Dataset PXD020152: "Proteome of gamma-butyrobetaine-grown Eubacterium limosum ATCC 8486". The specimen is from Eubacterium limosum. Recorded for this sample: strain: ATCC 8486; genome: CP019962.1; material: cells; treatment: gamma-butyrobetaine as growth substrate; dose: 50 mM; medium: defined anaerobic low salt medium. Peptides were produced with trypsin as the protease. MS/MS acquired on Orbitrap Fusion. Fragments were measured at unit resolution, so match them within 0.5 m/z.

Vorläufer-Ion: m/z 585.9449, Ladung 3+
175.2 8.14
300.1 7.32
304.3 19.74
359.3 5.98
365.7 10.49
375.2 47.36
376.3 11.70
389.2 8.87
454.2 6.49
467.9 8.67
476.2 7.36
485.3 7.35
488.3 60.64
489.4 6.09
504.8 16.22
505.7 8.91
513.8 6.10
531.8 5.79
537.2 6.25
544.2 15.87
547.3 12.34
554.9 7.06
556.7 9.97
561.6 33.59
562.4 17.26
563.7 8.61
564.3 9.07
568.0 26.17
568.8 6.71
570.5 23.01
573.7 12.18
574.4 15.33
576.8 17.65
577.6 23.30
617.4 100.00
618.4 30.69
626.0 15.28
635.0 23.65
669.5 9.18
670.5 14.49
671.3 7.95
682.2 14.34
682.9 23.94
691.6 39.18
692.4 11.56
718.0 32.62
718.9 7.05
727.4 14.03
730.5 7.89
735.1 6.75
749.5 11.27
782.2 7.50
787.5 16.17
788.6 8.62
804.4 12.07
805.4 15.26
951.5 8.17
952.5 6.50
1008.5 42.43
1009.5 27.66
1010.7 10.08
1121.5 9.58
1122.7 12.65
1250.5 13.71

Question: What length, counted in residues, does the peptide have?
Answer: The peptide has 14 residues.

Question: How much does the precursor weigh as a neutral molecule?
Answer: From (m/z − 1.00728) × 3 we get 1754.813 Da.

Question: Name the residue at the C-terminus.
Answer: R, arginine.

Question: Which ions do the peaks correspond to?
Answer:
175.2: y(1)+ +R
304.3: y(2)+ +E
375.2: y(3)+ +A
488.3: y(4)+ +L
617.4: y(5)+ +E
730.5: y(6)+ +I
365.7: y(6)++
787.5: y(7)+ +G
467.9: y(8)++ +F
749.5: y(12)++
485.3: b(7)++
513.8: b(8)++ +G
570.5: b(9)++ +I
635.0: b(10)++ +E
691.6: b(11)++ +L
804.4: b(6)-H2O+
805.4: b(6)-NH3+
951.5: b(7)-H2O+
476.2: b(7)-H2O++
1008.5: b(8)-H2O+
504.8: b(8)-H2O++
561.6: b(9)-H2O++
626.0: b(10)-H2O++
718.0: b(12)-H2O++
376.3: y(3)+ 13C
489.4: y(4)+ 13C
618.4: y(5)+ 13C
788.6: y(7)+ 13C
1009.5: b(8)-H2O+ 13C

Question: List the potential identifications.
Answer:
1. EEYRDEFGIELAER | 0.99

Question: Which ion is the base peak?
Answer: It is y(5)+ at m/z 617.4: the last 5 residues (ELAER), charge 1+.

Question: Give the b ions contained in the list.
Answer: b7, b8, b9, b10 and b11.

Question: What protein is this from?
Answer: Pyruvate carboxylase (PTZ04_14255, A0ABT5UR63), residues 954 to 967 (not unique: other genes encoding it, 1).